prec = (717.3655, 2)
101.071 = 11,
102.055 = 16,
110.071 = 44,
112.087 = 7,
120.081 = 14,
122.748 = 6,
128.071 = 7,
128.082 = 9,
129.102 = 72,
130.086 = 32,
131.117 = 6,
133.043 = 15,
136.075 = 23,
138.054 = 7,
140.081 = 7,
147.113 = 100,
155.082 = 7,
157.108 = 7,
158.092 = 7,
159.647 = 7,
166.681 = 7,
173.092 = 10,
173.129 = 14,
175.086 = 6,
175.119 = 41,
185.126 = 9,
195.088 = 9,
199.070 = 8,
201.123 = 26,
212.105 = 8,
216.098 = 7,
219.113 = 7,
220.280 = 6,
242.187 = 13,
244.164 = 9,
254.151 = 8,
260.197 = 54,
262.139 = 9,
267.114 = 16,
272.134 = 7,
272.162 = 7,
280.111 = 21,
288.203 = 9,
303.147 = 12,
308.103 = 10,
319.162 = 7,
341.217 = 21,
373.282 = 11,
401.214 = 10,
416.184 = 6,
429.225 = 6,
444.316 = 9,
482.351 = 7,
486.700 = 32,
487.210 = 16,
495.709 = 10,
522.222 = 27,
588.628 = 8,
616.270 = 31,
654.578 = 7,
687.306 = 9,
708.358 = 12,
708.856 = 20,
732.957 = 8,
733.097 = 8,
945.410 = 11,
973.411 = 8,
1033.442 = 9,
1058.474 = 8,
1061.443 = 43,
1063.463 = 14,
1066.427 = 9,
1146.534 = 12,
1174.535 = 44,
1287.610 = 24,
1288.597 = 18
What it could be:
1. RDTAGDASESALLK, probability 0.99
Modifications: none | Precursor error: +0.5 ppm | Share of listed intensity explained: 51% | Cleavages seen: 7 of 13 | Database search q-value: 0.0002 | Precursor neutral mass: 1432.716 Da | Stretches of unproven order: R1-D2, T3-D6, S8-S10
Assignments:
102.055: immonium E
112.087: immonium R-NH3
129.102: y1-H2O
130.086: y1-NH3
147.113: y1
242.187: y2-H2O
254.151: internal-SAL-H2O
260.197: y2
272.134: b2
272.162: internal-SAL
373.282: y3
401.214: y8-NH3 2+
444.316: y4
486.700: b10-H2O 2+
495.709: b10 2+
522.222: b11-H2O 2+
616.270: b6
687.306: b7
708.358: prec-H2O 2+
708.856: prec-NH3 2+
1061.443: b11
1146.534: a12
1174.535: b12
1287.610: b13

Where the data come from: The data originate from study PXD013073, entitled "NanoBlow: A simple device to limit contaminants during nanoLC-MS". Sample from Mus musculus. Experimental condition: material: brain tryptic digest; dose: 100 ng peptide injected. The proteins had been digested by trypsin. Instrument: Q Exactive, HCD.